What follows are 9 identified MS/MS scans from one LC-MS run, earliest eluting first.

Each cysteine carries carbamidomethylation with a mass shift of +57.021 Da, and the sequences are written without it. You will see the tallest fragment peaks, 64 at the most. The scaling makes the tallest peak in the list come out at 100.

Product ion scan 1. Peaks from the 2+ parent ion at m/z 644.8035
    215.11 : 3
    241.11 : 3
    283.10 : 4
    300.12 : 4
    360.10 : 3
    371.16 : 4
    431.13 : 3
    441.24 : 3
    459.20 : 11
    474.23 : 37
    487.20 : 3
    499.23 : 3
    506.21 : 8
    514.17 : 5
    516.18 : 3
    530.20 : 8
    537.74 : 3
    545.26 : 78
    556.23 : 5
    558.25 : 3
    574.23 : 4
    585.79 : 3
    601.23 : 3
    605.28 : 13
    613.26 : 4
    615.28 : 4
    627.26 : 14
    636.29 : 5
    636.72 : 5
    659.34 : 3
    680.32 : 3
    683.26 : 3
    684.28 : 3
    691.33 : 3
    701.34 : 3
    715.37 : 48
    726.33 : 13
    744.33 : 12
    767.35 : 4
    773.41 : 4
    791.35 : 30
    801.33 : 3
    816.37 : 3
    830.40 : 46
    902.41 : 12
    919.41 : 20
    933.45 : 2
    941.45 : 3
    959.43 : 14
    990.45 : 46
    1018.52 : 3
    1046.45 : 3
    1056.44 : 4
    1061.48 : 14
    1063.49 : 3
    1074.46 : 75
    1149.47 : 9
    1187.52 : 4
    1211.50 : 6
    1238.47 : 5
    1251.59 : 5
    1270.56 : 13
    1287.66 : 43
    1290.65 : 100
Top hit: TLDEDAVAPSDR
Match confidence: very strong
Next best: none in contention
Elemental formula: C52H85N15O23 | Calculated mass: 1287.5943 Da
Identified fragments:
- internal-PSD, 300.12
- internal-DED, 360.10
- internal-DEDA, 431.13
- b4, 459.20
- y4, 474.23
- y10 2+, 537.74
- y5, 545.26
- b5-H2O, 556.23
- b5, 574.23
- b6-H2O, 627.26
- prec-NH3 2+, 636.29
- y7, 715.37
- b7-H2O, 726.33
- b7, 744.33
- y8, 830.40
- y9-H2O, 941.45
- y9, 959.43
- y10-H2O, 1056.44
- y10, 1074.46
- y11, 1187.52

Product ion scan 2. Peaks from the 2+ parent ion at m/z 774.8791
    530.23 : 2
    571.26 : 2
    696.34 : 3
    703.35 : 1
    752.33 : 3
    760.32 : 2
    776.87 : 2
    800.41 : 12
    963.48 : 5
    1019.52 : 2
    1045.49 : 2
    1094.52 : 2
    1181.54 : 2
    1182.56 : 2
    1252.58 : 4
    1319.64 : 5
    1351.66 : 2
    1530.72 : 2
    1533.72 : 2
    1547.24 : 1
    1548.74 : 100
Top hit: SAAHYTETALDEIK
Match confidence: strong
Next best: none in contention
Elemental formula: C67H105N17O25 | Calculated mass: 1547.7468 Da
Identified fragments:
- b5, 530.23
- b7, 760.32
- y9, 1019.52
- b10, 1045.49
- y11, 1319.64
- prec, 1548.74

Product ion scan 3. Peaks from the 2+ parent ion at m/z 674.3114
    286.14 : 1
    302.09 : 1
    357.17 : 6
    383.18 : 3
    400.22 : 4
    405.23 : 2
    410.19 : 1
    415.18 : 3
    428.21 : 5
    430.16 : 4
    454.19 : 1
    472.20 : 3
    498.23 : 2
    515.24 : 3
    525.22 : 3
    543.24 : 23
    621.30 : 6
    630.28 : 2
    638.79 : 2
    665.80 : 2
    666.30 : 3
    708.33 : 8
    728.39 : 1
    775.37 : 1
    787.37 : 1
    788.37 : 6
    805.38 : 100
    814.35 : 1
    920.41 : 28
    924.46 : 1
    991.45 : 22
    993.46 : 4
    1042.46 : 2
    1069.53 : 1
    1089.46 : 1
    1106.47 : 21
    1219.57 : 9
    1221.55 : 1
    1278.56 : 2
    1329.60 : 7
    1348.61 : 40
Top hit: AGLDADPSSEVMR
Match confidence: very strong
Next best: none in contention
Elemental formula: C54H90N16O22S | Calculated mass: 1346.6136 Da
Identified fragments:
- internal-DAD, 302.09
- b4, 357.17
- a5, 400.22
- y3, 405.23
- internal-LDAD, 415.18
- b5, 428.21
- a6, 515.24
- b6-H2O, 525.22
- b6, 543.24
- y5, 621.30
- y12-NH3 2+, 630.28
- y12 2+, 638.79
- y6, 708.33
- y7-H2O, 787.37
- y7, 805.38
- b9, 814.35
- y8, 920.41
- y9, 991.45
- b11, 1042.46
- y10, 1106.47
- y11, 1219.57

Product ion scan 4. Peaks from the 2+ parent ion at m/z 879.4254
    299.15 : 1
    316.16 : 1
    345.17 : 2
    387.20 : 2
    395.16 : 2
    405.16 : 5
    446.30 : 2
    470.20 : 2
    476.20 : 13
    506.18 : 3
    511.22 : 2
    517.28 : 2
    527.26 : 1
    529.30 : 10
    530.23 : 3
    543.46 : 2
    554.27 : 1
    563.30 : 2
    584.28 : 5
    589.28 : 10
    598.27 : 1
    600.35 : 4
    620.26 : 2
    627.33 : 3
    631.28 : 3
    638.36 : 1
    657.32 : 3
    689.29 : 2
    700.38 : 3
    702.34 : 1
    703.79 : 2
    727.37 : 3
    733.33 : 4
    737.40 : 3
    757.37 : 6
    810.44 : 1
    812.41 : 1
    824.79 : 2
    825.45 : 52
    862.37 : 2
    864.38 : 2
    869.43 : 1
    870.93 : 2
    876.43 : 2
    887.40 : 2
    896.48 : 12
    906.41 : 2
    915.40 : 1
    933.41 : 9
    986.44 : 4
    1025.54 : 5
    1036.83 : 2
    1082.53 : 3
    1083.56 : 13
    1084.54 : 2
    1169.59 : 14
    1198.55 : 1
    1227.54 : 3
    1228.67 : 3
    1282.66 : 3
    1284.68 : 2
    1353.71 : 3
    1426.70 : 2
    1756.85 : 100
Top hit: MLCAISGEAPQAPVASR
Match confidence: very strong
Next best: none in contention
Elemental formula: C73H124N22O24S2 | Calculated mass: 1756.8600 Da
Identified fragments:
- y3-NH3, 316.16
- b3, 405.16
- b4, 476.20
- y5, 529.30
- b5, 589.28
- y6, 600.35
- b7, 733.33
- y15 2+, 757.37
- y8, 825.45
- b8, 862.37
- prec-NH3 2+, 870.93
- y9, 896.48
- b9-H2O, 915.40
- b9, 933.41
- y10, 1025.54
- y12, 1169.59
- y13, 1282.66
- y14, 1353.71

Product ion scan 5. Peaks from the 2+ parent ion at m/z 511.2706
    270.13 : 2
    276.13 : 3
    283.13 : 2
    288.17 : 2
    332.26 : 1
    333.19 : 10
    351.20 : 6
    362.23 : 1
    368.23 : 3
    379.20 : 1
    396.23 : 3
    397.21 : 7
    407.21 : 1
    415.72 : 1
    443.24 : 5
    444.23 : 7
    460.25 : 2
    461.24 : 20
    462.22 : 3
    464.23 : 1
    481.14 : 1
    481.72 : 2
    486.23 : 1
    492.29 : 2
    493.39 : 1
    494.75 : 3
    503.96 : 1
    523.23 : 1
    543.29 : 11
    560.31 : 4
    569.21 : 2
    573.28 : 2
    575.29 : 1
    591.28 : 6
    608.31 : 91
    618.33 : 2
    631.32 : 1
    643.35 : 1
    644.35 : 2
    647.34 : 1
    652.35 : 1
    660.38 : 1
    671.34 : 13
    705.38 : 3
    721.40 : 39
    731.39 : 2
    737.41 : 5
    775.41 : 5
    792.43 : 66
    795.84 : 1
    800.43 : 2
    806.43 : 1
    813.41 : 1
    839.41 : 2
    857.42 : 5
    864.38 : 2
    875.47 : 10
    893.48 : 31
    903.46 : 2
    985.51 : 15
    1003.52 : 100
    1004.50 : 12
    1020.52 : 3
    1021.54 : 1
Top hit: QTAIFQWK
Match confidence: very strong
Next best: none in contention
Elemental formula: C49H72N12O12 | Calculated mass: 1020.5393 Da
Identified fragments:
- b3-H2O, 283.13
- y2, 333.19
- b4-NH3, 397.21
- y3-H2O, 443.24
- internal-AIFQ, 460.25
- y3, 461.24
- b5-H2O, 543.29
- y4-NH3, 591.28
- y4, 608.31
- b6-H2O, 671.34
- y5, 721.40
- y6-NH3, 775.41
- y6, 792.43
- b7-H2O, 857.42
- y7-H2O, 875.47
- y7, 893.48

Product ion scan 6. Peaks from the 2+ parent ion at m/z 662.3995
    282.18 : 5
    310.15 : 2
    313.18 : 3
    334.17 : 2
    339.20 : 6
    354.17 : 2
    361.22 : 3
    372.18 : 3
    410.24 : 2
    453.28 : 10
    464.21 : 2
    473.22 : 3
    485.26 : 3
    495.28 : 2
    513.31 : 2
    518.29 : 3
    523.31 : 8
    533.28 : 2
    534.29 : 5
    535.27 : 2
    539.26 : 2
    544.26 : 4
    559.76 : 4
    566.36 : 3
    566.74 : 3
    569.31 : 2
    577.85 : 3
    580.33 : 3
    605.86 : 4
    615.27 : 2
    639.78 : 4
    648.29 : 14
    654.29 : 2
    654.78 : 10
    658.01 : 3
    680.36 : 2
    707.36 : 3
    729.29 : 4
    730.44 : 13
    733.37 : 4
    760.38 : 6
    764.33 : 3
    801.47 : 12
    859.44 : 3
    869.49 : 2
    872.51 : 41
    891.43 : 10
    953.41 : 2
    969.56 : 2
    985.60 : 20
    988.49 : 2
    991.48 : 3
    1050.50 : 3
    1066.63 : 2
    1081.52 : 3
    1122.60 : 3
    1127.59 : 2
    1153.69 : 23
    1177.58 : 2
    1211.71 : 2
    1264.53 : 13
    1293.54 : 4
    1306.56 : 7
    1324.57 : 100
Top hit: IGPAIAAGNTVVLK
Match confidence: strong
Next best: none in contention
Elemental formula: C60H106N16O17 | Calculated mass: 1322.7922 Da
Identified fragments:
- internal-PAI, 282.18
- internal-IAAG, 313.18
- b4, 339.20
- b6, 523.31
- y13 2+, 605.86
- y7, 730.44
- y8, 801.47
- y9, 872.51
- y10, 985.60
- y12, 1153.69

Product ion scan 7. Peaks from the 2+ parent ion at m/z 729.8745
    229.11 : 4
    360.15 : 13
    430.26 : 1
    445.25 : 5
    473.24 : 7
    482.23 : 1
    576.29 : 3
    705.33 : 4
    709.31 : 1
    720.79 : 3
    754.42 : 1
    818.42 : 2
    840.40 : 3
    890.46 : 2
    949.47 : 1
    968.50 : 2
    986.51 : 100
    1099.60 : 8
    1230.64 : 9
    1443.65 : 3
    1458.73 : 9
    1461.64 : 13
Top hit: VEMIPALEAATGEK
Match confidence: strong
Next best: none in contention
Elemental formula: C63H107N15O22S | Calculated mass: 1457.7436 Da
Identified fragments:
- b2, 229.11
- b3, 360.15
- a4, 445.25
- b4, 473.24
- y6, 576.29
- y7, 705.33
- b7, 754.42
- y8, 818.42
- y10-H2O, 968.50
- y10, 986.51
- y11, 1099.60
- y12, 1230.64
- prec, 1458.73

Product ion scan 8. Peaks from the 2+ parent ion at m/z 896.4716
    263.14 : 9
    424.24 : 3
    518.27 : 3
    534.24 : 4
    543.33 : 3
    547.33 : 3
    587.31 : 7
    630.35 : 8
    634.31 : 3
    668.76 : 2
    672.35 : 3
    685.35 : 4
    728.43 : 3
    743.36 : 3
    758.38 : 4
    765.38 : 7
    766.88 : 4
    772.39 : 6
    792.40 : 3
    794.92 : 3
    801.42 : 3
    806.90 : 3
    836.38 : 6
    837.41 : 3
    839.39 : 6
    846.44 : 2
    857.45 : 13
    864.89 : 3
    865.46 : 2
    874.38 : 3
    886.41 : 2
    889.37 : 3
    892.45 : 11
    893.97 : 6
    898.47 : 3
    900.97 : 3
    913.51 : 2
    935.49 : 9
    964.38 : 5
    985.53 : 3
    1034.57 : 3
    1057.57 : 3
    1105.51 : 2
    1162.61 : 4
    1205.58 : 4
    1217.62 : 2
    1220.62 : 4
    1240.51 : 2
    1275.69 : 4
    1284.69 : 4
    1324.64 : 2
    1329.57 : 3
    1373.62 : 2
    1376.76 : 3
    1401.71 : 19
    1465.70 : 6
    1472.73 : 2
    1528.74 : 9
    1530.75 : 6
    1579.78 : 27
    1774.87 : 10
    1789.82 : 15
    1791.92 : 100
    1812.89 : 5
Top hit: VILCSGQVYAALVNER
Match confidence: strong
Next best: none in contention
Elemental formula: C78H130N22O24S | Calculated mass: 1790.9349 Da
Identified fragments:
- y5, 630.35
- b7, 758.38
- b8, 857.45
- y8, 935.49
- y9, 1034.57
- b11, 1162.61
- b12, 1275.69
- y14, 1579.78

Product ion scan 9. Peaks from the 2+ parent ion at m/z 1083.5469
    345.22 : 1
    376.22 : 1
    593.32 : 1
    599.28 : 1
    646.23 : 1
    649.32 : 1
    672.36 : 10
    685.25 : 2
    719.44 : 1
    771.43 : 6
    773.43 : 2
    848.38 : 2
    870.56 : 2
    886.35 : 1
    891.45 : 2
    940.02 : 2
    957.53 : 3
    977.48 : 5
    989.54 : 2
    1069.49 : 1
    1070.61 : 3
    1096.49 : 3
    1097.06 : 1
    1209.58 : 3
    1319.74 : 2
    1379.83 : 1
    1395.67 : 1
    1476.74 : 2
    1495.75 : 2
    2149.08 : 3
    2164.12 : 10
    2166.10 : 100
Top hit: LVYGDGAGDTFLSVVPTELGR
Match confidence: strong
Next best: none in contention
Elemental formula: C97H152N24O32 | Calculated mass: 2165.1004 Da
Identified fragments:
- y3, 345.22
- b3, 376.22
- y6, 672.36
- y7, 771.43
- b9, 848.38
- y9, 957.53
- y19 2+, 977.48
- y10, 1070.61
- b11, 1096.49
- b12, 1209.58
- b14, 1395.67
- b15-H2O, 1476.74
- prec, 2166.10

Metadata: Sampled organism(s): Periconia digitata. Experimental condition: strain: Y3 (CNCM I-4278); material: mycelium. Proteins were digested with trypsin. Instrument of acquisition: timsTOF Pro.